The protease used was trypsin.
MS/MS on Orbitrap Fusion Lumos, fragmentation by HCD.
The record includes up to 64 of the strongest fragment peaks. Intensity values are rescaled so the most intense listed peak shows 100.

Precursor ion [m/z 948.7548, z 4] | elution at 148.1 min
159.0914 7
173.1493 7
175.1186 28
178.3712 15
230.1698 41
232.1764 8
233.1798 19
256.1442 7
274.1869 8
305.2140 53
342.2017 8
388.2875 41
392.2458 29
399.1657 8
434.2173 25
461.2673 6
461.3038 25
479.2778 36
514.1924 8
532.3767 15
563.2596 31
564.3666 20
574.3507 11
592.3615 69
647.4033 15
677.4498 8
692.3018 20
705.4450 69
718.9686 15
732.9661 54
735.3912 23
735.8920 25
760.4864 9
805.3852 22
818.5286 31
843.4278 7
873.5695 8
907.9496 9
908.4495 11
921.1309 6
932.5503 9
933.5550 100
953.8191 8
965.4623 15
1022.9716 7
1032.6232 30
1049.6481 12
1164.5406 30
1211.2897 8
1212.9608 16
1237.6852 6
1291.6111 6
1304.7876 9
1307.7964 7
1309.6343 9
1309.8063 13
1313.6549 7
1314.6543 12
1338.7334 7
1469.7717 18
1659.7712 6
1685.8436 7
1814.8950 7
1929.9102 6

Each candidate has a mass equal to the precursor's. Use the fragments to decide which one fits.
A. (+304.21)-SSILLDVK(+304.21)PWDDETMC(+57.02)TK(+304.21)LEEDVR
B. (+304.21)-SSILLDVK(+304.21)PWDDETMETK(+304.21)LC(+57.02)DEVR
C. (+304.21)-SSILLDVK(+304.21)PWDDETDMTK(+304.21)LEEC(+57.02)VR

Best fit: C
The counts of b and y ions that match are 19 for A, 19 for B and 27 for C.

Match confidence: near certain
Labelled peaks: 159.0914 = W immonium, 175.1186 = y1, 274.1869 = y2, 305.2140 = tag ion, 342.2017 = int LLD, 392.2458 = b1, 399.1657 = int PWD, 434.2173 = y3, 461.2673 = b2-H2O, 479.2778 = b2, 514.1924 = int PWDD, 532.3767 = int VK(+304.21), 563.2596 = y4, 564.3666 = a3, 574.3507 = b3-H2O, 592.3615 = b3, 647.4033 = int DVK(+304.21), 677.4498 = a4, 692.3018 = y5, 705.4450 = b4, 732.9661 = b8++, 735.3912 = y9++, 735.8920 = y9++ M+1, 760.4864 = int LDVK(+304.21), 805.3852 = y6, 818.5286 = b5, 843.4278 = y11++, 907.9496 = y12++, 908.4495 = y12++ M+1, 933.5550 = b6, 953.8191 = y18+++, 965.4623 = y13++, 1022.9716 = y14++, 1032.6232 = b7, 1164.5406 = y16++, 1237.6852 = y7, 1338.7334 = y8, 1469.7717 = y9, 1685.8436 = y11, 1814.8950 = y12, 1929.9102 = y13